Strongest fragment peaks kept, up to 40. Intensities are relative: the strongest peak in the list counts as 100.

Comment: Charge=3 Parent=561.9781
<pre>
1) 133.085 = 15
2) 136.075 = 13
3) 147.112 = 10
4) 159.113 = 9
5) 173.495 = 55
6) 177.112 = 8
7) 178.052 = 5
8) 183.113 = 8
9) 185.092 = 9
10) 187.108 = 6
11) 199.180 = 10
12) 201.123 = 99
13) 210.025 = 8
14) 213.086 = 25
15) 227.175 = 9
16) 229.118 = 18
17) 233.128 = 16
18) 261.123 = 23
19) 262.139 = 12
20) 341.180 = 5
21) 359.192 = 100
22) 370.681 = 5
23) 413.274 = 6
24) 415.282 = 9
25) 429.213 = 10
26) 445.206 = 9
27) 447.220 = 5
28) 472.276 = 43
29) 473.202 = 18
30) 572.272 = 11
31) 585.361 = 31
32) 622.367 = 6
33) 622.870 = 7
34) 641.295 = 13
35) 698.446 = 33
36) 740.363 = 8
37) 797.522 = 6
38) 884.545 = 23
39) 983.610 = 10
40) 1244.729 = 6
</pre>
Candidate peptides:
  DLPDPYVSVLLLPDK: very high, 99%
Modified residues: none
Error: -0.4 ppm
Intensity explained: 78%
Bonds covered: 11 of 14
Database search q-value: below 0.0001
Protein: Extended synaptotagmin-1 (Esyt1, Q3U7R1)
Location: 992-1006
Measured neutral mass: 1682.912 Da
Order not shown by the fragments: D1-L2, P3-D4, P5-Y6
Peaks accounted for: {"136.075": "imm Y", "147.112": "y1", "159.113": "VS-CO internal", "185.092": "PD-CO internal", "187.108": "VS internal", "199.180": "LL-CO internal", "201.123": "a2", "213.086": "PD internal", "227.175": "LL internal", "229.118": "b2", "233.128": "PY-CO internal", "261.123": "PY internal", "262.139": "y2", "341.180": "y3-H2O", "359.192": "y3", "413.274": "SVLL internal", "447.220": "PYVS internal", "472.276": "y4", "473.202": "PDPY internal", "572.272": "PDPYV internal", "585.361": "y5", "622.367": "y11++", "622.870": "y11++ isotope", "698.446": "y6", "797.522": "y7", "884.545": "y8", "983.610": "y9"}

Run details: Organism(s): Mus musculus. For digestion, trypsin was used. Acquisition details: instrument Orbitrap Fusion Lumos, fragmentation HCD.